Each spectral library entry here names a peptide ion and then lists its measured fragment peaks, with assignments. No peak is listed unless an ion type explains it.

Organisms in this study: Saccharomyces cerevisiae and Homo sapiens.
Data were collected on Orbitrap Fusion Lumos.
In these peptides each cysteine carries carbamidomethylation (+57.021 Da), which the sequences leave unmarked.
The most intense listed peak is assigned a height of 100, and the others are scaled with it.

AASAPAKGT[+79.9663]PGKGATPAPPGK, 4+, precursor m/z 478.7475
186.124	5	y2-H2O+
187.108	13	y2-NH3+
199.624	6	y4++
204.135	6	y2+
212.104	18	b3-H2O+
230.114	10	b3+
252.135	5	int PPG
270.146	11	int ATP
283.141	9	b4-H2O+
283.177	8	y3-H2O+
283.669	8	y6++
297.193	9	int PAK
301.188	29	y3+
380.231	8	y4-H2O+
398.241	100	y4+
469.278	7	y5+
512.285	8	int PGKGAT
535.230	4	int PAKGT[+79.9663]
539.309	28	y12++
561.629	7	y18+++
566.332	27	y6+
590.640	6	y19+++
609.339	7	y14-H3PO4++
667.378	8	y7+
738.414	4	y8+
777.425	4	y9-H2O+
795.438	22	y9+
1077.608	6	y12+
Probability correct: 0.99

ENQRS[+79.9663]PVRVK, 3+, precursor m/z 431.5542
129.103	61	y1-H2O+
130.087	39	y1-NH3+
147.113	41	y1+
226.083	57	b2-H2O+
246.182	12	y2+
299.707	67	y5++
334.217	11	y6-H3PO4++
354.142	9	b3-H2O+
374.200	9	y6-H2O++
384.273	18	y3-H2O+
385.257	19	y3-NH3+
398.896	35	parent-H3PO4+++
402.284	69	y3+
412.268	50	y7-H3PO4++
425.552	18	parent-H2O+++
461.257	14	y7++
475.253	24	b8-H3PO4++
476.297	93	y8-H3PO4++
483.342	12	y4-H2O+
484.326	11	y4-NH3+
501.352	66	y4+
510.243	12	b4-H2O+
515.236	23	b8-H2O++
516.282	37	y8-H2O++
516.777	22	y8-NH3++
533.319	100	y9-H3PO4++
582.308	17	y9++
597.276	29	b5-H3PO4+
598.405	64	y5+
667.427	22	y6-H3PO4+
677.241	10	b5-H2O+
Probability correct: 0.99

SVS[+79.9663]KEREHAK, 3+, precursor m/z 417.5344
129.102	53	y1-H2O+
130.086	22	y1-NH3+
147.113	26	y1+
159.113	85	a2+
187.108	11	b2+
200.139	8	y2-H2O+
218.150	24	y2+
384.876	100	parent-H3PO4+++
449.250	10	y7++
468.240	34	b8-H3PO4++
483.760	63	y8-H3PO4++
503.760	17	b9-H3PO4++
533.295	21	y9-H3PO4++
769.398	9	y6+
Probability correct: 0.99